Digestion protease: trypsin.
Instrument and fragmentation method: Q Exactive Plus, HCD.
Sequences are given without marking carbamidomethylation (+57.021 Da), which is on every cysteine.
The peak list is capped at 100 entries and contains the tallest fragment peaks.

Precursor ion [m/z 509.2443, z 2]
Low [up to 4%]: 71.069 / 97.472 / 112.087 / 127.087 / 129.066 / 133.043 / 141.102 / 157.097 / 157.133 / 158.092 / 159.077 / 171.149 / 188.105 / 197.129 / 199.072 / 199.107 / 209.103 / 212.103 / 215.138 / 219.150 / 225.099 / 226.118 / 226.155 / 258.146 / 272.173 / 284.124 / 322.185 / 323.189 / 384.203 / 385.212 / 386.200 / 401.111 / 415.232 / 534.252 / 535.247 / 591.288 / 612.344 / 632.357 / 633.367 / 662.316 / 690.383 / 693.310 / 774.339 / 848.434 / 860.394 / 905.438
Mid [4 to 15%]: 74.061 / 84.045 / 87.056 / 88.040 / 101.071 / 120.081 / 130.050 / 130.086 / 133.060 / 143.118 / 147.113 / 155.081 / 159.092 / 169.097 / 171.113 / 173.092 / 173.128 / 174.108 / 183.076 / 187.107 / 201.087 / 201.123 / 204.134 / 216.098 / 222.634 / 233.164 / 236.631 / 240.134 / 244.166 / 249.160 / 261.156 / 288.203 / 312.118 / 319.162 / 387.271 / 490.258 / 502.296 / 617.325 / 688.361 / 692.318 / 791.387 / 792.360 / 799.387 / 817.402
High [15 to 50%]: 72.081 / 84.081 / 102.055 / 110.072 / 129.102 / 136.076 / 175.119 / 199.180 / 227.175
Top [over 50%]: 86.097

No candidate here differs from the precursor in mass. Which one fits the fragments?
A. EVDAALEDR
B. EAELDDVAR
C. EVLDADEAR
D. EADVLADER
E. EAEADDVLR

(E)

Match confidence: near certain, 99%
Peaks accounted for: 72.081 immonium V | 84.045 immonium E-H2O | 86.097 immonium L/I | 88.040 immonium D | 102.055 a1 | 112.087 immonium R-NH3 | 158.092 y1-NH3 | 173.092 a2 | 175.119 y1 | 183.076 b2-H2O | 201.087 b2 | 288.203 y2 | 312.118 b3-H2O | 387.271 y3 | 502.296 y4 | 617.325 y5 | 688.361 y6 | 799.387 y7-H2O | 817.402 y7